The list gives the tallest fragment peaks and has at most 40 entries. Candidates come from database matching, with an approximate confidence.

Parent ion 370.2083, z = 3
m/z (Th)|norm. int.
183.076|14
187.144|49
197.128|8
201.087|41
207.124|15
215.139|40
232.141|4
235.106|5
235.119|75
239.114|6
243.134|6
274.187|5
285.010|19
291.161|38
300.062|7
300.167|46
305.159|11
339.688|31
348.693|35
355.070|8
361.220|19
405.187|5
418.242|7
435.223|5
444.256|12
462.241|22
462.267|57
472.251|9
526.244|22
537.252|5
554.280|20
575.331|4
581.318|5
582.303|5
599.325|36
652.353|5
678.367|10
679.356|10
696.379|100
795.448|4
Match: LEAVPHTSVR
Est. probability: 99%
Not ruled out: -
Molecular formula: C48H81N15O15; Precursor mass error: -0.5 ppm; Share of listed intensity explained: 75%; Order not shown by the fragments: L1-E2, V9-R10
Interpreted peaks:
183.076	int(EA-H2O)
197.128	int(VP)
201.087	int(EA)
207.124	int(PH-CO)
215.139	a2
235.119	int(PH)
239.114	int(HT)
243.134	b2
274.187	y2
291.161	y5-H2O^2+
300.167	y5^2+
339.688	y6-H2O^2+
348.693	y6^2+
361.220	y3
444.256	y4-H2O
462.267	y4
581.318	y5-H2O
582.303	y5-NH3
599.325	y5
678.367	y6-H2O
679.356	y6-NH3
696.379	y6
795.448	y7

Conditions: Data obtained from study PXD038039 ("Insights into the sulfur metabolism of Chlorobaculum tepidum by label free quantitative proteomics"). The material is from Chlorobaculum tepidum TLS. Experimental condition: material: whole cell lysate; time: 20 hours post incubation. The proteins had been digested by trypsin. The method of fragmentation was HCD.